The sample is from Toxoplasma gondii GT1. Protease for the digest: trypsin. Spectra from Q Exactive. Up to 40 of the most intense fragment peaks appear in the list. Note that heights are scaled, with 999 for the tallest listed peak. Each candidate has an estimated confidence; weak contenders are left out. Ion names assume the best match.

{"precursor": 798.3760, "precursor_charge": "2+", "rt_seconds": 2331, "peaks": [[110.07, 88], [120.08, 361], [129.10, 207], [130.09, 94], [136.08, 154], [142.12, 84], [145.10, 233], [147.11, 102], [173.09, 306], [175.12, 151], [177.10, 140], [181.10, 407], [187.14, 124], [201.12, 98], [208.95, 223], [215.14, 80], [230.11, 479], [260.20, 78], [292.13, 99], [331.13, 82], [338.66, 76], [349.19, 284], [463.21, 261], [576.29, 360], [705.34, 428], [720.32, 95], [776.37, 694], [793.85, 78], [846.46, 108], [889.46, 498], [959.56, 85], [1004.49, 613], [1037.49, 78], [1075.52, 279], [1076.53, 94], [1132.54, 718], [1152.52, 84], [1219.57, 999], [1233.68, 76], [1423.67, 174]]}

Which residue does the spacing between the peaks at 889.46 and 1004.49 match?
The spacing of 115.03 matches aspartate (D), whose residue mass is 115.03.

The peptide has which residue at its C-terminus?
R, arginine.

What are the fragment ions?
  1219.57 y11
  1132.54 y10
  776.37 y6
  1004.49 y8
  889.46 y7
  230.11 b3
  705.34 y5
  120.08 F immonium
  576.29 y4
  173.09 b2
  1075.52 y9
  463.21 y3
  145.10 a2
  1423.67 y13
  175.12 y1
  292.13 int. GFS
  331.13 int. SGAD

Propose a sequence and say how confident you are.
TAGFSGADLAELC[+57.0215]QR (confident, 99%)

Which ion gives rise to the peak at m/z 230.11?
m/z: 230.11 | Ion: b3 | Description: the first 3 residues (TAG), charge 1+

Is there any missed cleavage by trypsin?
No site was missed.

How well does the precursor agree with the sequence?
Error in ppm: -2.2 (calculated m/z 798.3778).

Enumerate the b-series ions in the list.
b2 and b3.